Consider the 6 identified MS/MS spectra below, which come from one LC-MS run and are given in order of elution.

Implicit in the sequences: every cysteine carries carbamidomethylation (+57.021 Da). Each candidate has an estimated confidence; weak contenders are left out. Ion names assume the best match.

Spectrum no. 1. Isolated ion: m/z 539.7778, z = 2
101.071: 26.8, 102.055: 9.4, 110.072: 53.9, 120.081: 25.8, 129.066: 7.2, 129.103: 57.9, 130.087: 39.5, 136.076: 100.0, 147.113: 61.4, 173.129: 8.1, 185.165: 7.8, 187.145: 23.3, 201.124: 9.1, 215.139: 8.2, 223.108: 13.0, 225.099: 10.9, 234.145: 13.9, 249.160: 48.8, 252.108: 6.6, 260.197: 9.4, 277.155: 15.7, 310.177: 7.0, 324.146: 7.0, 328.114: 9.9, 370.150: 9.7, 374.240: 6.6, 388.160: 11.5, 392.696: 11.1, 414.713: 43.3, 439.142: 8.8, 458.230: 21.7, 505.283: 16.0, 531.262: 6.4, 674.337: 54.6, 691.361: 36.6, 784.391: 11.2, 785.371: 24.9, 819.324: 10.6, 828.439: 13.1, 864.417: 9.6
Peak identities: y1 +K (147.113), y2 +S (234.145), y6 (674.337), b2 +YL (277.155), y1-H2O (129.103), y1-NH3 (130.087), y7-H2O (784.391), y7-NH3 (785.371), y7-H2O^2 (392.696), a2 (249.160), precursor-NH3^2 (531.262), int. LS-CO (173.129), int. LS (201.124), int. PDN[Deamidated] (328.114), imm Q (101.071), imm Y (136.076)
Putative peptide: YLQPDN[Deamidated]LSK [high]
Calculated mass: 1077.5342 Da | From protein: Microsomal triglyceride transfer protein large subunit (MTTP, P55157) | Order not fixed by the main ion series: Y1-L2, P4-L7

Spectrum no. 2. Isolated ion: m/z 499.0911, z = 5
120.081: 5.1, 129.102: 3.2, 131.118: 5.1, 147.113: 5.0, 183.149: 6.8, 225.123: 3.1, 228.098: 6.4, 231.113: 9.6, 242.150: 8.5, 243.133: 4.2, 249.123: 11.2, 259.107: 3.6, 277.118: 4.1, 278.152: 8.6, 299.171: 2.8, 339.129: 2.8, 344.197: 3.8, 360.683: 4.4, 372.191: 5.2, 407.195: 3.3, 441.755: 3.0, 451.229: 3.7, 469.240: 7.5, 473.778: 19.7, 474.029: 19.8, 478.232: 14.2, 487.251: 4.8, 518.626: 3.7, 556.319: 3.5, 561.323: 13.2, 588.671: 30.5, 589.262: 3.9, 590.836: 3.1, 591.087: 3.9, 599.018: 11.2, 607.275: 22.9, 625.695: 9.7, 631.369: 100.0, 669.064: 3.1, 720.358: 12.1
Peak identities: y1 +K (147.113), y14^3 (561.323), y15^3 +I (599.018), y16^3 +P (631.369), y17^3 +I (669.064), b2 +IQ (242.150), b3 +G (299.171), b5 +ST (487.251), y1-H2O (129.102), b2-NH3 (225.123), b5-H2O (469.240)
Putative peptide: IQGSTIPINQARPNRNLTLTRK [high]
Calculated mass: 2490.4143 Da | From protein: Cytosolic 10-formyltetrahydrofolate dehydrogenase (ALDH1L1, O75891) | Order not fixed by the main ion series: I1-Q2, S4-T5, N9-R21

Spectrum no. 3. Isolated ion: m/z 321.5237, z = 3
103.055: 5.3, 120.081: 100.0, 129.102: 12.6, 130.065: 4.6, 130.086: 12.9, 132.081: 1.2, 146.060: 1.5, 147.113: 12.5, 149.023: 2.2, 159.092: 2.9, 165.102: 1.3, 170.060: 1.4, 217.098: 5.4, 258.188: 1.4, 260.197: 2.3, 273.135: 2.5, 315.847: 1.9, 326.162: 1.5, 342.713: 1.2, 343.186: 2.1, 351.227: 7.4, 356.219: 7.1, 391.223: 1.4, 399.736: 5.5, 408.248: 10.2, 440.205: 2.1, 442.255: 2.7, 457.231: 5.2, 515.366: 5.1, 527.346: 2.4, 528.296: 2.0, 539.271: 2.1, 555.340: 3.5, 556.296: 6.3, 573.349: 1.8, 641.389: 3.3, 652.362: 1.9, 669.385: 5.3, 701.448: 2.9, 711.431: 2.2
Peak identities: y1 +K (147.113), y2 +I (260.197), y4 +RV (515.366), y4^2 (258.188), y5 +W (701.448), y5^2 (351.227), y6^2 +N (408.248), y1-H2O (129.102), y1-NH3 (130.086), y5-NH3^2 (342.713), y6-NH3^2 (399.736), b5-H2O^2 (343.186), precursor-NH3^3 (315.847), int. WRV (442.255), int. NWR (457.231), int. WRVI (555.340), int. NWRV (556.296), imm F (120.081), imm W (159.092)
Putative peptide: FNWRVIK [very high]
Calculated mass: 961.5498 Da | From protein: Glutathione reductase, mitochondrial (GSR, P00390) | Order not fixed by the main ion series: R4-V5

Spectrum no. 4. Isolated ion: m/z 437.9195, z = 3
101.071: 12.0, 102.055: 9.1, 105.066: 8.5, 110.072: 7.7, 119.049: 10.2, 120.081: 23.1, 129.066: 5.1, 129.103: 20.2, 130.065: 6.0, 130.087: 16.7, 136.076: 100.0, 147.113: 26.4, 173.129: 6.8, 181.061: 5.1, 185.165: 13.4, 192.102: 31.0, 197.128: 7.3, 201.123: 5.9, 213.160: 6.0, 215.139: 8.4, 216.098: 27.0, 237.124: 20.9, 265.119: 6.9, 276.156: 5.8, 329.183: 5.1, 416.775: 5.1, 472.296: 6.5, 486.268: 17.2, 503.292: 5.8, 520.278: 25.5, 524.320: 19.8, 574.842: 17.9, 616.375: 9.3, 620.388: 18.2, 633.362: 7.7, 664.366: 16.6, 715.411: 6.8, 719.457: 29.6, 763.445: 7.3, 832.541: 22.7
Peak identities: y1 +K (147.113), y5 (620.388), y6 +V (719.457), y7 +I (832.541), y7^2 (416.775), y9^2 +SQ (524.320), y10^2 +T (574.842), b2 +YT (265.119), y1-H2O (129.103), y1-NH3 (130.087), a2 (237.124), int. IV-CO (185.165), int. IV (213.160), int. SQ (216.098), int. SQI (329.183), imm Q (101.071), imm F (120.081), imm Y (136.076)
Putative peptide: YTSQIVGRFIK [very high]
Calculated mass: 1310.7347 Da | From protein: COP9 signalosome complex subunit 3 (COPS3, Q9UNS2) | Order not fixed by the main ion series: S3-Q4, G7-I10
Looks chimeric with: RISEIEDAAFLAREK [z=4] - y2 (276.156), b4 (486.268), y4 (503.292), y5 (616.375), y6 (763.445)

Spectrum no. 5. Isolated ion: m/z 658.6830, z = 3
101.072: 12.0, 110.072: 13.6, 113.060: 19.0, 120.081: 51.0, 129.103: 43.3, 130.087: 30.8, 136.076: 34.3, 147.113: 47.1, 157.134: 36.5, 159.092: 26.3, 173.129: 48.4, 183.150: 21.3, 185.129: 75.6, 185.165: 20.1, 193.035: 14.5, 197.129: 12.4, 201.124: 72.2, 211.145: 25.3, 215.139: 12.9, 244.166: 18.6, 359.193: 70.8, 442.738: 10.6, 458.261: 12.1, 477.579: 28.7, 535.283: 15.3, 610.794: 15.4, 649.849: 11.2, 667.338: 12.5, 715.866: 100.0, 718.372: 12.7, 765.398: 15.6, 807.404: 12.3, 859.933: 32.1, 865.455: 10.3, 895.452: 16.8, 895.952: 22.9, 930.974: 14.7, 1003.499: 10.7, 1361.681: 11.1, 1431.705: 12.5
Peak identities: y1 +K (147.113), y3 +PD (359.193), y4 +V (458.261), y6 +WY (807.404), y15^2 (859.933), y16^2 +A (895.452), y17^2 +A (930.974), b2 +LA (185.129), y1-H2O (129.103), y1-NH3 (130.087), a2 (157.134), int. PV (197.129), imm F (120.081), imm Y (136.076), imm W (159.092), y16^2 13C (895.952)
Putative peptide: LAAPGRSNFGPVWYVPDK [high]
Calculated mass: 1973.0159 Da | From protein: Protein Shroom2 (SHROOM2, Q13796) | Order not fixed by the main ion series: P4-V12, W13-Y14, P16-D17

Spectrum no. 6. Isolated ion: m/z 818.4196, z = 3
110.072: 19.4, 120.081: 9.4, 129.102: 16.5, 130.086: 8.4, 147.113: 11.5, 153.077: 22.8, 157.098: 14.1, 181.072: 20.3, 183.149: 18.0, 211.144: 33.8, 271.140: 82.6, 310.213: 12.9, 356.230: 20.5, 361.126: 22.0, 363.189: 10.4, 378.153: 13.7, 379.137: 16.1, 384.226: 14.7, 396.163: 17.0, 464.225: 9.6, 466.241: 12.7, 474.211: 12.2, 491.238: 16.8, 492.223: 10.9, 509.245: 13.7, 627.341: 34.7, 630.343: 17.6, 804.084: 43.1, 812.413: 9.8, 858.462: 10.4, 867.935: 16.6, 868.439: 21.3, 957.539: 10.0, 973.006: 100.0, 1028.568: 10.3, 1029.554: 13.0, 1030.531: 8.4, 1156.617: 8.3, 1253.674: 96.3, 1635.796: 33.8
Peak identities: y1 +K (147.113), y3 +SE (363.189), y15 (1635.796), y16^2 +V (867.935), y18^2 +PI (973.006), y19^2 +I (1029.554), b1 +[Carbamyl]-H (181.072), b4 +GGT (396.163), b5 +I (509.245), y1-H2O (129.102), y1-NH3 (130.086), b4-H2O (378.153), a1 (153.077), precursor-H2O^3 (812.413), int. PIV (310.213), imm H (110.072), imm F (120.081), y16^2 13C (868.439)
Putative peptide: [Carbamyl]-HGGTIPIVPTAEFQDRISGASEK [high]
Calculated mass: 2452.2347 Da | From protein: Glutamate dehydrogenase 1, mitochondrial (GLUD1, P00367) | Order not fixed by the main ion series: G2-T4, P6-I7, P9-A20, S21-E22

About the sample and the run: The origin of the sample is Homo sapiens. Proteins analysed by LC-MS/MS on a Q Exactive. Experimental condition: method: Q Exactive, LC-MS/MS. Proteolytic enzyme: trypsin. Dissociation method: HCD.